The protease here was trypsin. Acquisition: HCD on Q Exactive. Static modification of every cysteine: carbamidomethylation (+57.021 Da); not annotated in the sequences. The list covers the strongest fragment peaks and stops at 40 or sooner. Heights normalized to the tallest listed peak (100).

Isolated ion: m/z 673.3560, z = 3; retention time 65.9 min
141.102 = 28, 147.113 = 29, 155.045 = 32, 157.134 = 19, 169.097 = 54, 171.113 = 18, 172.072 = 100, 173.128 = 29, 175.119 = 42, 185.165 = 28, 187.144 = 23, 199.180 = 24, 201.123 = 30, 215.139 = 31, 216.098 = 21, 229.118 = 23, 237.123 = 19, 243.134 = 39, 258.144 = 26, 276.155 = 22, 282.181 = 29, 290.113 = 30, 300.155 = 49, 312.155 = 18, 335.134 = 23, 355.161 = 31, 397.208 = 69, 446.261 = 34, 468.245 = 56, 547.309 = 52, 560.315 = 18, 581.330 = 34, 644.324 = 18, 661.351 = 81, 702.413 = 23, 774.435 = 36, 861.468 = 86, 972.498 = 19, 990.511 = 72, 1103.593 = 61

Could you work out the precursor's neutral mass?
2017.046 Da, the result of (m/z minus 1.00728) times 3.

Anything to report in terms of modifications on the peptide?
Negative.

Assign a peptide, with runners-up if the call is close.
GNYPAIDAILESINTGLEK
Est. probability: 99%

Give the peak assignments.
147.113 y1 | 276.155 y2 | 446.261 y4 | 547.309 y5 | 661.351 y6 | 774.435 y7 | 861.468 y8 | 990.511 y9 | 1103.593 y10 | 172.072 b2 | 335.134 b3 | 258.144 y2-H2O | 644.324 y6-NH3 | 972.498 y9-H2O | 155.045 b2-NH3 | 141.102 internal-PA-CO | 169.097 internal-PA | 171.113 internal-GL | 173.128 internal-SI-CO | 201.123 internal-SI | 215.139 internal-LE-CO | 216.098 internal-NT | 229.118 internal-ID | 243.134 internal-LE | 282.181 internal-PAI | 300.155 internal-AID | 397.208 internal-PAID | 468.245 internal-PAIDA | 581.330 internal-PAIDAI

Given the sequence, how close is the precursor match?
The m/z calculates to 673.3529, so the error is +4.6 ppm.

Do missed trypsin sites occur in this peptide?
None present.

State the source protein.
enoyl-CoA hydratase (fadJ, B6EJ25), residues 256 to 274.

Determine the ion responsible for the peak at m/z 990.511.
m/z 990.511: y9, the last 9 residues (ESINTGLEK), charge 1+.